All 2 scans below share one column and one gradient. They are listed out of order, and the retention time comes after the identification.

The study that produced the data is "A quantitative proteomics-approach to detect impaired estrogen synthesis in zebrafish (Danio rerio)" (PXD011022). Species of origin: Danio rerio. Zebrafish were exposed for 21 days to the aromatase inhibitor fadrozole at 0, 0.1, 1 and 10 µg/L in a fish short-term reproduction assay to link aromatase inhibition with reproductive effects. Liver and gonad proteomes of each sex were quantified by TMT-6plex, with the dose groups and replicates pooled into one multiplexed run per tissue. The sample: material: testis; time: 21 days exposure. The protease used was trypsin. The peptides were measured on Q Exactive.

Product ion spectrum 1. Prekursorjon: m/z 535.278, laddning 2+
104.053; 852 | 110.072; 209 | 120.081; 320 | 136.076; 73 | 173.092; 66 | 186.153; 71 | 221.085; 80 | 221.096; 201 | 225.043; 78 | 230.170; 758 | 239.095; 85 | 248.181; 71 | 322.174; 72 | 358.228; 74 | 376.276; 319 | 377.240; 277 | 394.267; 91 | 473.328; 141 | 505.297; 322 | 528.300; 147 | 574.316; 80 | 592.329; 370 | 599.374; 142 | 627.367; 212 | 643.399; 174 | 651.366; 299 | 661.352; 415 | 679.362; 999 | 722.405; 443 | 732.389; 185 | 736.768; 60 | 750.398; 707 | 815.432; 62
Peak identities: 221.096: y2 +MA, 377.240: b1 +(+229.16)-F, 505.297: b2 +Q, 592.329: b3 +S, 679.362: b4 +S, 750.398: b5 +A, 574.316: b3-18, 661.352: b4-18, 732.389: b5-18, 651.366: a4, 722.405: a5, 104.053: immonium M, 120.081: immonium F, 230.170: tag ion
Hits: {"(+229.16)-FQSSAVMA": "99%"}
Eluted at 29.4 min

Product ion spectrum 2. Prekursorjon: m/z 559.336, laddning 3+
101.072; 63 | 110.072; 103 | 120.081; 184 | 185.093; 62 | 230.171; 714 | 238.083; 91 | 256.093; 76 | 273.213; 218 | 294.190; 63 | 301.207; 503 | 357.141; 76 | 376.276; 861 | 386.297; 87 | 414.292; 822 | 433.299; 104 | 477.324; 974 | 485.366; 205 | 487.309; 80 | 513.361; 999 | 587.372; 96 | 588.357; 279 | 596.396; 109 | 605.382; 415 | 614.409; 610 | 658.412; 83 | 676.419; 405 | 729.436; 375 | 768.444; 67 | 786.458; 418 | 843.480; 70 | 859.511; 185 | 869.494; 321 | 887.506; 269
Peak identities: 376.276: y1 +K(+229.16), 477.324: y2 +T, 605.382: y3 +Q, 676.419: y4 +A, 301.207: b1 +(+229.16)-A, 414.292: b2 +L, 513.361: b3 +V, 614.409: b4 +T, 729.436: b5 +N(+0.98), 786.458: b6 +G, 887.506: b7 +T, 587.372: y3-18, 588.357: y3-17, 294.190: y3-18^2+, 658.412: y4-18, 596.396: b4-18, 768.444: b6-18, 869.494: b7-18, 273.213: a1, 386.297: a2, 485.366: a3, 859.511: a7, 101.072: immonium Q, 230.171: tag ion
Hits: {"(+229.16)-ALVTN(+0.98)GTLAQTK(+229.16)": "99%"}
Eluted at 27.5 min